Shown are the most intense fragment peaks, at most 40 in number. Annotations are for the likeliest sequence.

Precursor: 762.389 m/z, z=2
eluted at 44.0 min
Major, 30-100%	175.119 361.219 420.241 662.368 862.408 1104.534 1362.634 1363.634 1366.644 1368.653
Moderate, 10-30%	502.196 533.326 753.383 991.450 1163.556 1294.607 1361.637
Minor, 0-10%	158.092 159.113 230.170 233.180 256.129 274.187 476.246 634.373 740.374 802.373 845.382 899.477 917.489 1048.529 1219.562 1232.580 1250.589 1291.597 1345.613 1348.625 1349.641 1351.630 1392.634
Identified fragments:
- 862.408: y8
- 1104.534: y10
- 662.368: b3
- 361.219: y3
- 420.241: b1
- 175.119: y1
- 1163.556: b8
- 753.383: parent-H2O²⁺
- 533.326: b2
- 991.450: y9
- 502.196: int(PGTMD)
- 845.382: y8-NH3
- 634.373: a3
- 1250.589: b9
- 917.489: b6
- 158.092: y1-NH3
- 274.187: y2
- 1048.529: b7
- 899.477: b6-H2O
- 476.246: y4
- 1232.580: b9-H2O
- 256.129: int(PGT)
Peptide candidates: {"[TMTpro]-DLEPGTMDSVR": "very high"}
Matched intensity: 60%; Bond coverage: 8 of 10; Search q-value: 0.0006; Specificity: one end was not made by the enzyme; Residues whose order the peaks leave open: P4-T6

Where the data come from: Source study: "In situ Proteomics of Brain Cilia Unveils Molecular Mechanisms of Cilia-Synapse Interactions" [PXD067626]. Sample origin: Mus musculus. Recorded for this sample: extract: streptavidin-enriched biotinylated proteins; fraction: fraction 1. Enzyme used for proteolysis: trypsin. Fragmented using HCD.